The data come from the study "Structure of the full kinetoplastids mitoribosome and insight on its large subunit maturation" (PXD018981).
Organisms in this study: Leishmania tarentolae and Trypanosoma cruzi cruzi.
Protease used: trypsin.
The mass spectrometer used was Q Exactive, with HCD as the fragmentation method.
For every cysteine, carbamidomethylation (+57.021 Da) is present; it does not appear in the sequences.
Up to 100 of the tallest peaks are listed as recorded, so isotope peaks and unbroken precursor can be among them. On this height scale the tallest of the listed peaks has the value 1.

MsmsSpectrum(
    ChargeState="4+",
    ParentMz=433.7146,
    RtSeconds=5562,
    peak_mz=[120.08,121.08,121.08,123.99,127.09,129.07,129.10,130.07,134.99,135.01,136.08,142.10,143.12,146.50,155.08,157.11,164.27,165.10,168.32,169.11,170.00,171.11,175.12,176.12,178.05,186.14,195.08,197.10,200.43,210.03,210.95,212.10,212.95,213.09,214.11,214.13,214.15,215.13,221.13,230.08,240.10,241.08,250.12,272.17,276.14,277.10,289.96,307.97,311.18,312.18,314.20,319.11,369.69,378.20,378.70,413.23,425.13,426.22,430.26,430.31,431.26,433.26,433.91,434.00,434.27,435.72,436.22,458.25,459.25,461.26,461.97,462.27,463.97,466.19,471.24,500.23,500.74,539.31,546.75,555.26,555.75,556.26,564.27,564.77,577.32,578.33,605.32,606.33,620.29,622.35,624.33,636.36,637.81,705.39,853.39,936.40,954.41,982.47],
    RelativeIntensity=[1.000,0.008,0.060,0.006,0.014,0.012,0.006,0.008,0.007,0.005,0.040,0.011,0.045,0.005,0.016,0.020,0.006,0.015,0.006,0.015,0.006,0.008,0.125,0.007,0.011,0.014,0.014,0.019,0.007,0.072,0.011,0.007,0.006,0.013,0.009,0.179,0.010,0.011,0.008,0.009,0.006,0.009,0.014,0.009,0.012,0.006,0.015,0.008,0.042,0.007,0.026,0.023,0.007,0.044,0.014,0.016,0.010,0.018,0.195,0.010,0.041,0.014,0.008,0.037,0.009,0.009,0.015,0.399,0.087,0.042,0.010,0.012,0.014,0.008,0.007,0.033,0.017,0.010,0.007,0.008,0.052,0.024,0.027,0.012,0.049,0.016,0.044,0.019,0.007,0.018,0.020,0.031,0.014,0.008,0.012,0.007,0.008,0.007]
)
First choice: RGPFFQEDNYFRR
Confidence: 99%
Mods: none; Chemical formula: C79H110N24O21; Theoretical neutral mass: 1730.8277 Da; Error: +0.9 ppm; Order not shown by the fragments: R1-G2, N9-R12
What each peak is: 120.08 is F immonium; 121.08 is F immonium M+1; 127.09 is GP-CO internal; 136.08 is Y immonium; 155.08 is GP internal; 157.11 is y1-H2O; 175.12 is y1; 176.12 is y1 M+1; 186.14 is a2; 197.10 is b2-NH3; 214.13 is b2; 215.13 is b2 M+1; 230.08 is DN internal; 276.14 is FQ internal; 311.18 is b3; 312.18 is b3 M+1; 314.20 is y2-NH3; 369.69 is y5-NH3++; 378.20 is y5++; 378.70 is y5++ M+1; 430.26 is a4; 431.26 is a4 M+1; 435.72 is y6++; 458.25 is b4; 459.25 is b4 M+1; 461.26 is y3-NH3; 462.27 is y3-NH3 M+1; 500.23 is y7++; 500.74 is y7++ M+1; 555.26 is y8-H2O++; 555.75 is y8-NH3++; 556.26 is y8-NH3++ M+1; 564.27 is y8++; 564.77 is y8++ M+1; 577.32 is a5; 578.33 is a5 M+1; 605.32 is b5; 606.33 is b5 M+1; 624.33 is y4-NH3; 637.81 is y9++; 853.39 is y6-NH3